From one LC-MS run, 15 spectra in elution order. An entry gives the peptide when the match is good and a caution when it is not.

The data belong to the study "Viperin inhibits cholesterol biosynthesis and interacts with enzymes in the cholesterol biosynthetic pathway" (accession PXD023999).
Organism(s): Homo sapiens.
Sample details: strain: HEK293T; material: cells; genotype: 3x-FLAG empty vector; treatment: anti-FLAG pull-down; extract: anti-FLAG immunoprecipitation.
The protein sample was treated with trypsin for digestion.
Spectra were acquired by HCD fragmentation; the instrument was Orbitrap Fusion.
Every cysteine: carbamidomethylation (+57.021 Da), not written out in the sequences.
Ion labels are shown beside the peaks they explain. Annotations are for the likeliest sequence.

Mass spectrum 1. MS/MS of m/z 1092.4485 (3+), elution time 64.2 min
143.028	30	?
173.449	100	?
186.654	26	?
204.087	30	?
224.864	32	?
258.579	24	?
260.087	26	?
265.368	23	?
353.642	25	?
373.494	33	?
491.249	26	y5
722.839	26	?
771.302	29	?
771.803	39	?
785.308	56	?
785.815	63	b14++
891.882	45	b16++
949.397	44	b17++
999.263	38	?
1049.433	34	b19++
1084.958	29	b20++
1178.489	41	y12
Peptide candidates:
- SRGEQ[+0.9840]EGDEEEEGHIVDAEAEEGDADASDAK (0.45)
Neutral mass: 3274.324 Da

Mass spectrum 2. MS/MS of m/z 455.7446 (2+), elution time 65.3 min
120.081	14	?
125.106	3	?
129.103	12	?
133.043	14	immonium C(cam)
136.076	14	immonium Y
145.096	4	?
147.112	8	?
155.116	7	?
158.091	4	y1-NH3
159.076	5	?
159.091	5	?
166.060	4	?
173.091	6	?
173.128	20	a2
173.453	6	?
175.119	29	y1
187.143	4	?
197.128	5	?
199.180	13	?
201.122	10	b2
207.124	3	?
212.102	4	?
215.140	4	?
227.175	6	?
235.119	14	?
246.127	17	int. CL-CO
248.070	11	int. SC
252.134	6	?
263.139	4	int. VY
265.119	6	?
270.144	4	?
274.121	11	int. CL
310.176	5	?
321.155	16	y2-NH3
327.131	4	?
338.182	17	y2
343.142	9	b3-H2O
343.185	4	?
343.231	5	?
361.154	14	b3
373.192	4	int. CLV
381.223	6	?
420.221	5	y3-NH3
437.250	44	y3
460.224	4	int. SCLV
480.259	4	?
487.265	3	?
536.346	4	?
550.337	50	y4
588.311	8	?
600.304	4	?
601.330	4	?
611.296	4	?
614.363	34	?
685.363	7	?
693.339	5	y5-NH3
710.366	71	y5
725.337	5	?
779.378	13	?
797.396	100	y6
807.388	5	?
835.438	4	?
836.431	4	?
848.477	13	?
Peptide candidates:
- LSCLVYR (0.99)
Share of listed intensity explained: 62%
Cleavages seen: 6 of 6
Neutral mass: 909.475 Da
Termini: one end was not made by the enzyme

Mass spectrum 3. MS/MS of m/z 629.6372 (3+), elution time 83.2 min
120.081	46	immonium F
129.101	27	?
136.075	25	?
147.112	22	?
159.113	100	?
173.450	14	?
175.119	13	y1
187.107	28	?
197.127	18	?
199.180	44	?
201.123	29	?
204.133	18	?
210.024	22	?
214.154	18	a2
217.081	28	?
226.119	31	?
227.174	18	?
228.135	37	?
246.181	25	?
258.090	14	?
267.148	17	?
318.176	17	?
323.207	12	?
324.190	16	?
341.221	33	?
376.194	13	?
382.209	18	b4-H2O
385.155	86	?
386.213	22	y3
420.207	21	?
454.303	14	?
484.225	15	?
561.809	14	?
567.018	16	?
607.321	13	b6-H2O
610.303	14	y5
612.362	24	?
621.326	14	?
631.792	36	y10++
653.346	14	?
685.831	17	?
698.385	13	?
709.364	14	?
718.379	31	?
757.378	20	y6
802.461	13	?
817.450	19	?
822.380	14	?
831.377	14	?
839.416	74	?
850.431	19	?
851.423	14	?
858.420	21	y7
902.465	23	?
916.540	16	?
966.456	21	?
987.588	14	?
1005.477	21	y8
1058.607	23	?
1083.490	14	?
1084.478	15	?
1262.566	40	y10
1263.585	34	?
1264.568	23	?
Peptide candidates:
- QLSAPQPCFTFSHPNR (0.90)
Share of listed intensity explained: 18%
Cleavages seen: 7 of 15
Neutral mass: 1885.890 Da
Termini: one end was not made by the enzyme

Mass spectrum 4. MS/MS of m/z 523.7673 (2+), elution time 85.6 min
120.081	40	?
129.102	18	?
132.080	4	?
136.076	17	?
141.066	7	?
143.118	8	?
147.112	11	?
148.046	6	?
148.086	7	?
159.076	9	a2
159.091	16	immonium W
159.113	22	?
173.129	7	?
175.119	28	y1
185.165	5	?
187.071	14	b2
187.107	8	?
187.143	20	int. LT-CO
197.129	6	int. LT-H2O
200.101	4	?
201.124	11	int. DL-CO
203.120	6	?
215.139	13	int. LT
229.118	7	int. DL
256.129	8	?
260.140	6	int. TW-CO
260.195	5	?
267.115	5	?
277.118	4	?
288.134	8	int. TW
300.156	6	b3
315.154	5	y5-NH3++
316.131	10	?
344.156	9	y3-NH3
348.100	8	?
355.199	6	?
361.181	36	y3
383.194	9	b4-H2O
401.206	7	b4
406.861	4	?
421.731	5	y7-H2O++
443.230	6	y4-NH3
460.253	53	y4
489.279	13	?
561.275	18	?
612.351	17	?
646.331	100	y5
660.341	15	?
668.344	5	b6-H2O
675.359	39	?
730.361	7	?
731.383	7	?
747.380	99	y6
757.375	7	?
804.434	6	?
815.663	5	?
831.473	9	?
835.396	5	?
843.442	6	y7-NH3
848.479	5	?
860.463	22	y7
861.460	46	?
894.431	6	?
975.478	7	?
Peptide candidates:
- ADLTWVGER (0.99)
Share of listed intensity explained: 54%
Cleavages seen: 6 of 8
Neutral mass: 1045.520 Da
Termini: one end was not made by the enzyme

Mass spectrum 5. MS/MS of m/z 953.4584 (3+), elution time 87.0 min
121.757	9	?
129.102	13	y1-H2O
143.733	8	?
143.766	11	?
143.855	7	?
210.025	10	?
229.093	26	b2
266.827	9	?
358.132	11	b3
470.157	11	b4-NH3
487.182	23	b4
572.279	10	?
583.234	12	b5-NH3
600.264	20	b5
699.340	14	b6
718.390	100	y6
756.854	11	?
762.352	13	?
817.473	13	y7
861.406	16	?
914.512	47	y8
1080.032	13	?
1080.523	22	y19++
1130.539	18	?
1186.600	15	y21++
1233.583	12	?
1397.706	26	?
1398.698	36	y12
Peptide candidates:
- NNEELVVSASCKEPEQ[+0.9840]EPVPAQFQK (0.70)
- NNEELVVSASCKEPEQEPVPAQFQK as its M+1 isotope (0.15)
The 1 Da shift has two readings: isotope or deamidation.
Neutral mass: 2857.353 Da

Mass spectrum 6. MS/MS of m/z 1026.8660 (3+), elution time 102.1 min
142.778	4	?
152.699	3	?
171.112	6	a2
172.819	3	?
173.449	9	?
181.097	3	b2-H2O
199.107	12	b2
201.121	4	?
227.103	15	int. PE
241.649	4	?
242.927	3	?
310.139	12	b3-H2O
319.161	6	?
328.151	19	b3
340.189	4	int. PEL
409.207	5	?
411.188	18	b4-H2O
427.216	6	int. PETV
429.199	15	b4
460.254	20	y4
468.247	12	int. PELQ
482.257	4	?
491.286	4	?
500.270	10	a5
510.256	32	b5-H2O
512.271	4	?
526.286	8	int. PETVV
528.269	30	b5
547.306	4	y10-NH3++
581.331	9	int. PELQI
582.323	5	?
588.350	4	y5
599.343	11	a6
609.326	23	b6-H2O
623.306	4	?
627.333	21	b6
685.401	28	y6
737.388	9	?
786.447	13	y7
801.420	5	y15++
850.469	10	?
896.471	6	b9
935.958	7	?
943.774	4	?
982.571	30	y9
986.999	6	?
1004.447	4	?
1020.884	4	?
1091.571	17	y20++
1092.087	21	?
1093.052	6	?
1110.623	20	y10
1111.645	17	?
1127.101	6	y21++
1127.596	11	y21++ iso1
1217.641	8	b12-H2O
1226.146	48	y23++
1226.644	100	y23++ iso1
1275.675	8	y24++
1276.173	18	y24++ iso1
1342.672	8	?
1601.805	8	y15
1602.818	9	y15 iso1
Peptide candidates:
- TPETVVPTAPELQISTSTDQPVTPKPTSR as its M+1 isotope (0.75)
- TPETVVPTAPELQ[+0.9840]ISTSTDQPVTPKPTSR (0.10)
The 1 Da shift has two readings: isotope or deamidation.
Neutral mass: 3077.576 Da (M+1 peak)

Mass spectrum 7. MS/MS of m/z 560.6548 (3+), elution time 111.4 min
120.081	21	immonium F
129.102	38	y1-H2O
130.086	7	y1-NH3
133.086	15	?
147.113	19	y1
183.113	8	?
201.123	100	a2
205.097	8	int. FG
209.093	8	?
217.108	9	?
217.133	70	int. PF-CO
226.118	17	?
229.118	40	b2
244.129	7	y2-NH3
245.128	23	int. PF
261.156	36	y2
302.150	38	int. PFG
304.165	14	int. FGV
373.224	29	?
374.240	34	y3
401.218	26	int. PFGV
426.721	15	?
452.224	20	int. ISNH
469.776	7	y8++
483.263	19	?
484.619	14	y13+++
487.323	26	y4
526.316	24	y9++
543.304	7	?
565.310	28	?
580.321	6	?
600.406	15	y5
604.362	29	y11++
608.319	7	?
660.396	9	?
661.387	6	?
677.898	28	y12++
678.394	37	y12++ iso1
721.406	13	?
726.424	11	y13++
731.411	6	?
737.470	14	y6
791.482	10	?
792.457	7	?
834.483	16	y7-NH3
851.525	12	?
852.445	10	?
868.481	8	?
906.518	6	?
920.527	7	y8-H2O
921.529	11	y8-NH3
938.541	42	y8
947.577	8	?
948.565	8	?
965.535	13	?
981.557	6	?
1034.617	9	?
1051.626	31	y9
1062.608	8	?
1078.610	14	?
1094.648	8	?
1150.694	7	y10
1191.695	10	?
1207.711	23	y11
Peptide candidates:
- VEPFGVISNHLILNK (0.99)
Share of listed intensity explained: 71%
Cleavages seen: 12 of 14
Neutral mass: 1678.943 Da
Termini: one end was not made by the enzyme

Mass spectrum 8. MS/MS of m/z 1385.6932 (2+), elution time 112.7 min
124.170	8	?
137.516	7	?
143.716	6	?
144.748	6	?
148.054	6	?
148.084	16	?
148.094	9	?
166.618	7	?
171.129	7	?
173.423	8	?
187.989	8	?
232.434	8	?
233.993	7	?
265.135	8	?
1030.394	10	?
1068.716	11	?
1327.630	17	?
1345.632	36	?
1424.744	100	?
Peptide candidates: unassigned
Neutral mass: 2769.372 Da

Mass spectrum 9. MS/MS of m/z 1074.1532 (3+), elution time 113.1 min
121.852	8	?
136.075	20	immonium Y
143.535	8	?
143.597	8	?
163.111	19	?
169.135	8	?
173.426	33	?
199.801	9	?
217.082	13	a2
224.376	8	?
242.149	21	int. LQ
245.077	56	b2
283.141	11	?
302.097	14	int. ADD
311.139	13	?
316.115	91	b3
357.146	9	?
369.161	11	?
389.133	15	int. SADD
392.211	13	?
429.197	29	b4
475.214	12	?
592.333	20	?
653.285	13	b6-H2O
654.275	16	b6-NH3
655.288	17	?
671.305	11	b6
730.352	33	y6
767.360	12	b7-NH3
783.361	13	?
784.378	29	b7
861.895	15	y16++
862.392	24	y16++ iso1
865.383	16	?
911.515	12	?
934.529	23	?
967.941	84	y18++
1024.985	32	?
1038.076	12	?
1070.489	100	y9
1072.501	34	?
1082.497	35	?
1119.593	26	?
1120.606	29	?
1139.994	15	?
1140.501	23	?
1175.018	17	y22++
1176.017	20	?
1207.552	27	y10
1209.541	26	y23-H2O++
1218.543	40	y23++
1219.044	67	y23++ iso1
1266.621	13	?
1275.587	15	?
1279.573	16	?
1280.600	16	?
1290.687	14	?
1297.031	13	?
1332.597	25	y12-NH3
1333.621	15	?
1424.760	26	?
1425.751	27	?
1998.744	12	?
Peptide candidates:
- DEALQNISADDLPDSASQAAHPQDSAFSYR as its M+1 isotope (0.85)
Share of listed intensity explained: 55%
Cleavages seen: 11 of 29
Neutral mass: 3219.438 Da (M+1 peak)

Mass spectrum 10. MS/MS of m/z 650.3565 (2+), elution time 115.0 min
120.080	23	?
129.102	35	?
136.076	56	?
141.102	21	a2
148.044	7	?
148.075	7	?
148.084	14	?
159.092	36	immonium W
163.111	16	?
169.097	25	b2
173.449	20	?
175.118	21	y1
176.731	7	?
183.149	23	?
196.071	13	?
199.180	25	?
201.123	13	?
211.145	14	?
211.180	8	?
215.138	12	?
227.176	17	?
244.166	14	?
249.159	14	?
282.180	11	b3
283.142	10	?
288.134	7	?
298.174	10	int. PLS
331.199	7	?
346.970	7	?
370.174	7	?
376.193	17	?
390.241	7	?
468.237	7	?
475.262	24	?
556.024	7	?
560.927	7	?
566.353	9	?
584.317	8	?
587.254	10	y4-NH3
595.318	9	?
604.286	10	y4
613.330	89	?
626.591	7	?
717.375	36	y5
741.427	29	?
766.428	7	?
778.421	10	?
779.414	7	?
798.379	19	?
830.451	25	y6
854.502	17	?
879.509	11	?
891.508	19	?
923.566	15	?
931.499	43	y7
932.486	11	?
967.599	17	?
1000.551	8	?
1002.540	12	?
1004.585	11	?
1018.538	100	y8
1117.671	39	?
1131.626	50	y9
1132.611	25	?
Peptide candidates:
- APLSTIINWER (0.99)
Share of listed intensity explained: 33%
Cleavages seen: 7 of 10
Neutral mass: 1298.698 Da
Termini: one end was not made by the enzyme

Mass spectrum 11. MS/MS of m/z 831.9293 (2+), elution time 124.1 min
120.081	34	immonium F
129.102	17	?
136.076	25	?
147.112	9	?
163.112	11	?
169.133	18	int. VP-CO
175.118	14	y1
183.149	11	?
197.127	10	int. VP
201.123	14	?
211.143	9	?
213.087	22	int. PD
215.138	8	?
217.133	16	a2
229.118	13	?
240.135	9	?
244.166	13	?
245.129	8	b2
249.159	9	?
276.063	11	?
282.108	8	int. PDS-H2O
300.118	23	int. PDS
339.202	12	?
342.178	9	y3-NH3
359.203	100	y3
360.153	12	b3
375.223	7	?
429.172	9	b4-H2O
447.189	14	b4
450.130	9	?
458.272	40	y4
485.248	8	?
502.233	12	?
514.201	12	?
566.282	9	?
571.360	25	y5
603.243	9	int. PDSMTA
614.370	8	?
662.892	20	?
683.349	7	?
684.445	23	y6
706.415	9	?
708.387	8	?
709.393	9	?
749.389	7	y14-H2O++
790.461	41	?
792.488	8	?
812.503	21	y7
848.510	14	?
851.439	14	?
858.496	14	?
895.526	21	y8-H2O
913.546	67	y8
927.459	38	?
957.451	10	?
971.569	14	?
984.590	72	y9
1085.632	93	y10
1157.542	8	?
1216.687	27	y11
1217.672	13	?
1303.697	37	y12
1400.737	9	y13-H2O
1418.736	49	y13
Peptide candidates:
- FPDSMTATQLLVPSR (0.99)
Share of listed intensity explained: 63%
Cleavages seen: 12 of 14
Neutral mass: 1661.844 Da
Termini: one end was not made by the enzyme

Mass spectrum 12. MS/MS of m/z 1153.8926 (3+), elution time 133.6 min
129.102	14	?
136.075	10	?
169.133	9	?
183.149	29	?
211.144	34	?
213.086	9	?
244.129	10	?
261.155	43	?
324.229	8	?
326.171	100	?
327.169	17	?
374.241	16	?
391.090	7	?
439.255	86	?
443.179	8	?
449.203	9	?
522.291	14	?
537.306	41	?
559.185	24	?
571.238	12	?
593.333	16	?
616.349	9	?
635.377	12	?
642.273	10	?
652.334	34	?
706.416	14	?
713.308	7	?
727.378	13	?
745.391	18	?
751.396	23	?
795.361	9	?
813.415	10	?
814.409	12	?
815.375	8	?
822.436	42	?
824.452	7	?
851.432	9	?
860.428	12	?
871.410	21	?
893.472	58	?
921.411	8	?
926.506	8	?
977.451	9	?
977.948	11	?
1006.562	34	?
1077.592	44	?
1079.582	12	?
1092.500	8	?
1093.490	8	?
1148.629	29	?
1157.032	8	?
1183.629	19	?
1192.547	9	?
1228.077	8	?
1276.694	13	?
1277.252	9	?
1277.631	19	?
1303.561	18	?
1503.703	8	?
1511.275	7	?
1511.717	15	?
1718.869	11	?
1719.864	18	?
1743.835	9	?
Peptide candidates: unknown
Neutral mass: 3458.656 Da

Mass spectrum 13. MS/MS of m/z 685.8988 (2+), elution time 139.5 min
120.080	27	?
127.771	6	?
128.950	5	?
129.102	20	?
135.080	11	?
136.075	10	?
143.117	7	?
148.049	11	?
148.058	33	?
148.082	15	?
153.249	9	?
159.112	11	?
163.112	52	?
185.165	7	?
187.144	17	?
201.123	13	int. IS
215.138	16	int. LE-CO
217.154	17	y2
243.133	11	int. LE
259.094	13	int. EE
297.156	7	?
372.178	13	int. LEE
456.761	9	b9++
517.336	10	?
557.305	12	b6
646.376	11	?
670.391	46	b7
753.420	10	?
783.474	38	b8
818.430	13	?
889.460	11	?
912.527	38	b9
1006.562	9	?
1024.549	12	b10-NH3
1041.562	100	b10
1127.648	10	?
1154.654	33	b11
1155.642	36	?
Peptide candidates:
- KGGISNILEELVV (0.99)
Share of listed intensity explained: 51%
Cleavages seen: 6 of 12
Neutral mass: 1369.783 Da
Termini: one end was not made by the enzyme

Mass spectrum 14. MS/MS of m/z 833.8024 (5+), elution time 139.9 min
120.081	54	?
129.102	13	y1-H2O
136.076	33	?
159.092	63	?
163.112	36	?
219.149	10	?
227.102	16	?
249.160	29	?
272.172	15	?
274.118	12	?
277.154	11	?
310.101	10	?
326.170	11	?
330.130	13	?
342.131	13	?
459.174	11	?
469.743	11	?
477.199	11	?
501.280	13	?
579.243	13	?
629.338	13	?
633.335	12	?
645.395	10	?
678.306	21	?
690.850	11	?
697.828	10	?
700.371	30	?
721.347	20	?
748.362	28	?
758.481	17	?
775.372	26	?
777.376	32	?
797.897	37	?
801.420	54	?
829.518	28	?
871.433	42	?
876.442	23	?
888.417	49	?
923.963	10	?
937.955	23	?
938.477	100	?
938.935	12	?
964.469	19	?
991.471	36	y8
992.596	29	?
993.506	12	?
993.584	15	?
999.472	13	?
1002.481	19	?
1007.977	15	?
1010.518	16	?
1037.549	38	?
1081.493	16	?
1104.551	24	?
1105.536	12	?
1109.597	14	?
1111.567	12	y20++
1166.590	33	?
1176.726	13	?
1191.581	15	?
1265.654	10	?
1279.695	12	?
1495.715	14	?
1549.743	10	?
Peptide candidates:
- NLVGETNEETSMRNPDRPTHLSLVSAPEVEDDSLERK (0.30)
Neutral mass: 4163.976 Da

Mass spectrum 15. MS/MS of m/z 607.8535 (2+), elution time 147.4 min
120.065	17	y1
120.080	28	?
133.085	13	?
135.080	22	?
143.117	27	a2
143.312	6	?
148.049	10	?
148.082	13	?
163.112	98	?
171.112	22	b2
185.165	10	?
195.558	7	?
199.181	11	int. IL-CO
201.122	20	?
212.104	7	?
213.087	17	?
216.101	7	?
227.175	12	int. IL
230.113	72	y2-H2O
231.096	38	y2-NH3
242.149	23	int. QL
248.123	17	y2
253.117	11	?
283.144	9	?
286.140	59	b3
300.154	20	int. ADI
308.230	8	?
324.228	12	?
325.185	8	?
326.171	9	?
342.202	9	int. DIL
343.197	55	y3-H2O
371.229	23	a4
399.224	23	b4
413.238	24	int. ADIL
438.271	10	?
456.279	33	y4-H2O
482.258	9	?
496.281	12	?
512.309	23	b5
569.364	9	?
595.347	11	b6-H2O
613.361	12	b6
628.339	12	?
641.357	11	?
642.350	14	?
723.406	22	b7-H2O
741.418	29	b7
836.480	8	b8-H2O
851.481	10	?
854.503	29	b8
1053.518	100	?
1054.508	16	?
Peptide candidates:
- VADILTQLLQT (0.99)
Share of listed intensity explained: 54%
Cleavages seen: 9 of 10
Neutral mass: 1213.692 Da
Termini: one end was not made by the enzyme